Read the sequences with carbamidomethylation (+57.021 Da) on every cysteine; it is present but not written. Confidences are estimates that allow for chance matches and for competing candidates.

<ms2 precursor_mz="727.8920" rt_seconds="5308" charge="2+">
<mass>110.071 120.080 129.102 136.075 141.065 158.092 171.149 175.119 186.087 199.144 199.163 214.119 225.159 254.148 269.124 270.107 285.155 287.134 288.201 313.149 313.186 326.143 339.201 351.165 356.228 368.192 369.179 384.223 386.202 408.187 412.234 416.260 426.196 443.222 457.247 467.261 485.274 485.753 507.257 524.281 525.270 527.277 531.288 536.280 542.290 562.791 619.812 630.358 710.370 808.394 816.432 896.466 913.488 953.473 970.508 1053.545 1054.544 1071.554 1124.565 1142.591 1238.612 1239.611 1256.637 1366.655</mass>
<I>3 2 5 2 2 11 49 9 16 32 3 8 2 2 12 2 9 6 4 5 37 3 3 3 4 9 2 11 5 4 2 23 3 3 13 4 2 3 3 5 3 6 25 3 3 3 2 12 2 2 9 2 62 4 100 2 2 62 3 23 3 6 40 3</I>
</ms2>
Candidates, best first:
- VVNATGPWVDQLR, very high
Theoretical neutral mass: 1453.7678 Da; Precursor mass error: +1.2 ppm; Intensity explained: 90%; Bond coverage: 11 of 12; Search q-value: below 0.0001; Protein: Glycerol-3-phosphate dehydrogenase (BATR1942_02250, A0ABM5LUL1)
Peaks accounted for:
y_8 970.508
y_7 913.488
y_9 1071.554
a_2 171.149
y_11 1256.637
b_3 313.186
b_2 199.144
y_4 531.288
y_10 1142.591
y_3 416.260
internal-NA 186.087
y_7^2 457.247
internal-NAT-H2O 269.124
y_5 630.358
b_4 384.223
y_1-NH3 158.092
internal-VNA 285.155
y_6 816.432
y_1 175.119
internal-VN 214.119
y_9-H2O^2 527.277
y_11-NH3 1239.611
internal-NAT 287.134
b_6-H2O 524.281
internal-VNAT 386.202
a_4 356.228
y_2 288.201
y_8-NH3 953.473
b_5-H2O 467.261
y_11-H2O 1238.612
b_6-NH3 525.270
b_6 542.290
y_8^2 485.753
y_9^2 536.280
y_10-H2O^2 562.791
y_11-H2O^2 619.812
b_5 485.274
y_9-H2O isotope 1054.544
y_9-H2O 1053.545
b_8-NH3 808.394
y_7-NH3 896.466

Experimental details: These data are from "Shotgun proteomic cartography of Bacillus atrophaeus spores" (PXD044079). The specimen is from Bacillus atrophaeus ATCC 9372. Sample details: strain: ATCC 9372; material: spores; extract: SDS-PAGE single band, trypsin digest. The digestion used trypsin. Data acquired on Q Exactive HF.